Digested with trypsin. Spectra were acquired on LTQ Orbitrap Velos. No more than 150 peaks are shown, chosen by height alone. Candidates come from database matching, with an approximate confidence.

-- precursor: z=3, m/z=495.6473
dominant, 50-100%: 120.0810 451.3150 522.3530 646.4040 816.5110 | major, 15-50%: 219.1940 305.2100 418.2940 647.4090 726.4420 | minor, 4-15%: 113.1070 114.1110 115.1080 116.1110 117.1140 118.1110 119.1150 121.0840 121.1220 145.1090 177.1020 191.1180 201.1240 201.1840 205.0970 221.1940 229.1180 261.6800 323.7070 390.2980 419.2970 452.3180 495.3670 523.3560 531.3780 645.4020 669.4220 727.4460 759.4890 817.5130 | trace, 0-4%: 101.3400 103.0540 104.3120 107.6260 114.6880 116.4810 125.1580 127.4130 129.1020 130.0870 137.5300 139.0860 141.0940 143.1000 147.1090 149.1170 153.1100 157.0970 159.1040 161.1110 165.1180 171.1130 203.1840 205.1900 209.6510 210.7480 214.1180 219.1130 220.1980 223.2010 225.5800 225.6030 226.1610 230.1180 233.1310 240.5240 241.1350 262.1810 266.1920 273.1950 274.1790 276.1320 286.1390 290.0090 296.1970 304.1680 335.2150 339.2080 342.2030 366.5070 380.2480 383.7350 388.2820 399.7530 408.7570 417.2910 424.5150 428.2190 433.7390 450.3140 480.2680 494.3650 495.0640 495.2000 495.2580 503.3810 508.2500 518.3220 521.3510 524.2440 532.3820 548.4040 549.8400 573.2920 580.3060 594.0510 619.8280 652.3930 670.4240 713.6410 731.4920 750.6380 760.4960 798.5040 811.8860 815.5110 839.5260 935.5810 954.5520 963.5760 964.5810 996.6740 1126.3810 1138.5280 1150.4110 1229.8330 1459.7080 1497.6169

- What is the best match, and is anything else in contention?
  1) [+304.2054]-IIDLGFAK[+304.2054], 0.99

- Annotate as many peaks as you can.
  reporter = 113.1070; reporter = 114.1110; reporter = 115.1080; reporter = 116.1110; reporter = 117.1140; reporter = 118.1110; reporter = 119.1150; reporter = 121.1220; internal LG = 171.1130; internal GF-CO = 177.1020; internal FA-CO = 191.1180; internal ID-CO = 201.1240; internal GF = 205.0970; internal FA = 219.1130; y1²⁺ = 226.1610; internal ID = 229.1180; y2²⁺ = 261.6800; y2²⁺+i = 262.1810; internal GFA = 276.1320; internal DLG = 286.1390; tag ion = 305.2100; y3²⁺ = 335.2150; internal IDL = 342.2030; a1 = 390.2980; b1 = 418.2940; b1+i = 419.2970; y1 = 451.3150; y1+i = 452.3180; a2 = 503.3810; y2 = 522.3530; y2+i = 523.3560; b2 = 531.3780; b2+i = 532.3820; b3 = 646.4040; b3+i = 647.4090; y3-NH3 = 652.3930; y3 = 669.4220; y3+i = 670.4240; y4 = 726.4420; y4+i = 727.4460; a4 = 731.4920; b4 = 759.4890; b4+i = 760.4960; b5-H2O = 798.5040; b5 = 816.5110; b5+i = 817.5130; y5 = 839.5260; a6 = 935.5810; y6 = 954.5520; b6 = 963.5760; b6+i = 964.5810